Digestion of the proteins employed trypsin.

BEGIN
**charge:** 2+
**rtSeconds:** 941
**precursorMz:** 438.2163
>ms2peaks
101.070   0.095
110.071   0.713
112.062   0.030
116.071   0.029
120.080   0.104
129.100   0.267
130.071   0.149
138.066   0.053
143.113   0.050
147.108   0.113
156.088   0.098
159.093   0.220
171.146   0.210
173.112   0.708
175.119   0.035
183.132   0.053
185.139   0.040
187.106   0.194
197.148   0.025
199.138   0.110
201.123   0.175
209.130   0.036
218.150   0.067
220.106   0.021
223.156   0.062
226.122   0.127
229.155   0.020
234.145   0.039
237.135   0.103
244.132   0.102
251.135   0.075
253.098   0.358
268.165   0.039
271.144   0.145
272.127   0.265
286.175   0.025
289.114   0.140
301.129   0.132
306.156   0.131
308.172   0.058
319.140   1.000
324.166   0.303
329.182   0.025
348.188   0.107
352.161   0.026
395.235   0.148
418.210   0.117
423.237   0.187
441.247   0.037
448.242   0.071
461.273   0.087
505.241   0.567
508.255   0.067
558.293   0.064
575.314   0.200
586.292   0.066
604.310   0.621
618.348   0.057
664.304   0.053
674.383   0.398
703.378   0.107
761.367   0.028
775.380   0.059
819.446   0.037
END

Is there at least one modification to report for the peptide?
No modifications to list.

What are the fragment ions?
110.071 = Imm-H; 244.132 = a3; 268.165 = int. VVS-H2O; 272.127 = b3; 286.175 = int. VVS; 301.129 = y2-H2O; 306.156 = int. SVH-H2O; 319.140 = y2; 324.166 = int. SVH; 418.210 = y3; 423.237 = int. VSVH; 505.241 = y4; 604.310 = y5; 703.378 = y6

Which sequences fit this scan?
- GDVVSVHY: 0.98

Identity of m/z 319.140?
For m/z 319.140, the assignment is y2: the last 2 residues (HY), charge 1+.

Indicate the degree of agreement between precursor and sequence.
The theoretical m/z is 438.2165, which gives an error of -0.5 ppm.